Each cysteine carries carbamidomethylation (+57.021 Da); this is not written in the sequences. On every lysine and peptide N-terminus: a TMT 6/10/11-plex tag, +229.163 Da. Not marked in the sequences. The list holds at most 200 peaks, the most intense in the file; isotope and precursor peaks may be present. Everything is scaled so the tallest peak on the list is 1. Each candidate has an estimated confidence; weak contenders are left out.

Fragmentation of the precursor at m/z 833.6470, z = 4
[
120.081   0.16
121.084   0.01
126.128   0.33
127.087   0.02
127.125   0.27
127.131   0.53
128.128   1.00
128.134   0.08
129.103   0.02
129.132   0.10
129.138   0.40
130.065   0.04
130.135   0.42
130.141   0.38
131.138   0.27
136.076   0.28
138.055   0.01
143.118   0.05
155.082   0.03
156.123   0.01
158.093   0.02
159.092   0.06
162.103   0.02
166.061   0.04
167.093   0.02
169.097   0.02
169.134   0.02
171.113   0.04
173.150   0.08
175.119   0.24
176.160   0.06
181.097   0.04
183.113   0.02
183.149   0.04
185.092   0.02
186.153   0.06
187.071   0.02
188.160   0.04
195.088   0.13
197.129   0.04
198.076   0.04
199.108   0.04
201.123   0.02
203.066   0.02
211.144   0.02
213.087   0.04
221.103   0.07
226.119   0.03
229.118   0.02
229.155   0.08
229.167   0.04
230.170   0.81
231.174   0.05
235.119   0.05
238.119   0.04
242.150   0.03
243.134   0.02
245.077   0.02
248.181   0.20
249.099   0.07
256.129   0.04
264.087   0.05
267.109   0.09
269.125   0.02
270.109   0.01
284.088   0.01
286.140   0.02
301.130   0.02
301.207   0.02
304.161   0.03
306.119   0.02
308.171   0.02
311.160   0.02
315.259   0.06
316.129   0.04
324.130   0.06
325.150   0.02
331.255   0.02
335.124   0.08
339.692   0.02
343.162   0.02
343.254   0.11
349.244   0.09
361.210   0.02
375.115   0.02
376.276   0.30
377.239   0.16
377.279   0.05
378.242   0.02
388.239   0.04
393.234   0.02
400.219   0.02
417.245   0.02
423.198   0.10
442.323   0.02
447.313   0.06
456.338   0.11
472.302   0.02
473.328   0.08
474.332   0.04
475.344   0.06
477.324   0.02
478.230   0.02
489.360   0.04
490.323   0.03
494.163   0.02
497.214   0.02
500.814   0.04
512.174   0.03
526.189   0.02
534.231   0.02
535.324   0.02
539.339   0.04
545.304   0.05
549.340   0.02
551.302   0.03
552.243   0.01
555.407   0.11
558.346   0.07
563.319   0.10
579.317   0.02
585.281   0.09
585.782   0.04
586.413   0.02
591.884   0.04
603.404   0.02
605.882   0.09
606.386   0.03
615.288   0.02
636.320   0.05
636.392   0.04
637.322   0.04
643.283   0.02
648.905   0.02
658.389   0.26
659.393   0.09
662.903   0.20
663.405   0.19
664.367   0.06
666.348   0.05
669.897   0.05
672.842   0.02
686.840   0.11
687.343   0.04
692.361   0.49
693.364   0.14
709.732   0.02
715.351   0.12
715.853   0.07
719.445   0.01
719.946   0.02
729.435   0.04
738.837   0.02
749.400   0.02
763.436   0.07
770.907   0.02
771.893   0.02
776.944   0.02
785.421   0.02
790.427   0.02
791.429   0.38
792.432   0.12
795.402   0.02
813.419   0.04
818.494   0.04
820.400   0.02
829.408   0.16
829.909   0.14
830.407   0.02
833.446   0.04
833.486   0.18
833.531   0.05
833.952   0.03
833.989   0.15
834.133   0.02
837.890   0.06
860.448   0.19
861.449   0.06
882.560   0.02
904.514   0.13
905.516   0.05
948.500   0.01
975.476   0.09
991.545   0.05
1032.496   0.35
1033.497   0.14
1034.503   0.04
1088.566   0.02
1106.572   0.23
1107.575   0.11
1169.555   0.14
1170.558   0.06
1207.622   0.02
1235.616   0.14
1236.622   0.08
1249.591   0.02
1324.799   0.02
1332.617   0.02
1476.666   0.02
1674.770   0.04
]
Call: FWEVISDEHGIDPTGSYHGDSDLQLER, 0.99
Modified residues: only the fixed ones; Chemical formula: C144[13C]4H216N37[15N]O50; Calculated monoisotopic mass: 3330.5632 Da; Precursor mass error: -1.3 ppm; Explained intensity: 71%; Precursor neutral mass: 3330.559 Da
Annotation:
* 128.128 = tag reporter
* 230.170 = intact tag
* 127.131 = tag reporter
* 692.361 = b3
* 130.135 = tag reporter
* 129.138 = tag reporter
* 130.141 = tag reporter
* 791.429 = b4
* 1032.496 = y9
* 126.128 = tag reporter
* 136.076 = Y immonium
* 127.125 = tag reporter
* 131.138 = tag reporter
* 658.389 = y5
* 175.119 = y1
* 1106.572 = b7
* 860.448 = y7
* 377.239 = b1
* 120.081 = F immonium
* 829.408 = b12 2+
* 829.909 = b12 2+ M+1
* 1033.497 = y9 M+1
* 1235.616 = b8
* 693.364 = b3 M+1
* 1169.555 = y10
* 195.088 = int. HG
* 904.514 = b5
* 792.432 = b4 M+1
* 715.351 = b10 2+
* 686.840 = b9 2+
* 1107.575 = b7 M+1
* 423.198 = int. HGID
* 563.319 = b2
* 129.132 = tag reporter
* 585.281 = y10 2+
* 267.109 = int. EH
* 659.393 = y5 M+1
* 975.476 = y8
* 349.244 = a1
* 1236.622 = b8 M+1
* 128.134 = tag reporter
* 763.436 = a4
* 249.099 = int. EH-H2O
* 715.853 = b10 2+ M+1
* 837.890 = y15 2+
* 159.092 = W immonium
* 861.449 = y7 M+1
* 664.367 = a3
* 1170.558 = y10 M+1
* 324.130 = int. EHG
* 231.174 = intact tag M+1
* 905.516 = b5 M+1
* 545.304 = y4
* 991.545 = b6
* 143.118 = int. GI-CO
* 171.113 = int. GI
* 199.108 = int. PT
* 213.087 = int. DP
* 687.343 = b9 2+ M+1
* 316.129 = int. WE
* 238.119 = int. PTG-H2O
* 1674.770 = y15
* 1034.503 = y9 M+2
* 256.129 = int. PTG
* 181.097 = int. PT-H2O
* 585.782 = y10 2+ M+1
* 304.161 = y2
* 242.150 = int. LQ
* 167.093 = int. HG-CO
* 185.092 = int. DP-CO
* 203.066 = int. SD
* 301.130 = int. YH
* 738.837 = y13 2+
* 417.245 = y3
* 400.219 = y3-NH3
* 1332.617 = y11
* 343.162 = int. PTGS
* 183.113 = int. IS-H2O
* 535.324 = a2
* 286.140 = int. GID
* 1207.622 = a8
* 245.077 = int. DE
* 308.171 = int. HGI
* 1088.566 = b7-H2O
* 1476.666 = y13
* 158.093 = y1-NH3
* 229.118 = int. EV
* 306.119 = int. EHG-H2O
* 820.400 = b12-H2O 2+
* 378.242 = b1 M+1
* 830.407 = b12 2+ M+2
* 643.283 = int. PTGSYH
* 375.115 = int. GDSD
* 771.893 = b11 2+
* 201.123 = int. IS
* 243.134 = int. LE
* 121.084 = F immonium M+1
Likely co-fragmented peptide: TLNFNEEGDAEEAMVDNWRPAQPLK, 4+, precursor 833.92. Ions: y1 376.276, y2 489.360, b3 558.346, y3 586.413, y6 882.560, b6 948.500, b9 1249.591

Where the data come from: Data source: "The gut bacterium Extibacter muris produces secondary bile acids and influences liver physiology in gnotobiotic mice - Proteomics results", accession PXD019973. The sample analysed here came from Mus musculus. Proteolytic enzyme: trypsin. Spectrometer: Q Exactive HF.